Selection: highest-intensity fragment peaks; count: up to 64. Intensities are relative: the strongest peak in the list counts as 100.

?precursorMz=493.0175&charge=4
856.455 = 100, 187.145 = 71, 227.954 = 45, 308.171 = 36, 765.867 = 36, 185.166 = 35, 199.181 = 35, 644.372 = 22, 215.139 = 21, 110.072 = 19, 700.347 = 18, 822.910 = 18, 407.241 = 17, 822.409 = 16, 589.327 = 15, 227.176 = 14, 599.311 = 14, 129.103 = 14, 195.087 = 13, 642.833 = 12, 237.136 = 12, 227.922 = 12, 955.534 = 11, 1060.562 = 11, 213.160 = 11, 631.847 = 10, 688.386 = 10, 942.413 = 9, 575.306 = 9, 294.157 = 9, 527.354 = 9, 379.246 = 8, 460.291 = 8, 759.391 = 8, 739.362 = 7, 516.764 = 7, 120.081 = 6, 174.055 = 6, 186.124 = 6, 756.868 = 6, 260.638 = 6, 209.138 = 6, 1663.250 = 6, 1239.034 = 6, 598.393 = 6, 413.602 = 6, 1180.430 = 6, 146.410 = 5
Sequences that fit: {"IIVLMDSHGSDLVEQGKK": "99%"}
Molecular formula: C85H145N23O28S; Intensity explained: 30%; Bonds covered: 9 of 17; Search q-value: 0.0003
Identified fragments:
| m/z | ion |
|---|---|
| 460.291 | y4 |
| 589.327 | y5 |
| 1060.562 | y10 |
| 599.311 | y11^2+ |
| 642.833 | y12^2+ |
| 700.347 | y13^2+ |
| 765.867 | y14^2+ |
| 822.409 | y15^2+ |
| 227.176 | b2 |
| 129.103 | y1-18 |
| 756.868 | y14-18^2+ |
| 199.181 | a2 |
| 110.072 | immonium H |
| 822.910 | y15^2+ 13C |

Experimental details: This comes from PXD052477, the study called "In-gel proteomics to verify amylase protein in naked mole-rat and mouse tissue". The study covers Mus musculus and Heterocephalus glaber. The sample: extract: in-gel tryptic digest. Digestion of the proteins employed trypsin. Instrument = Orbitrap Exploris 480; fragmentation = HCD.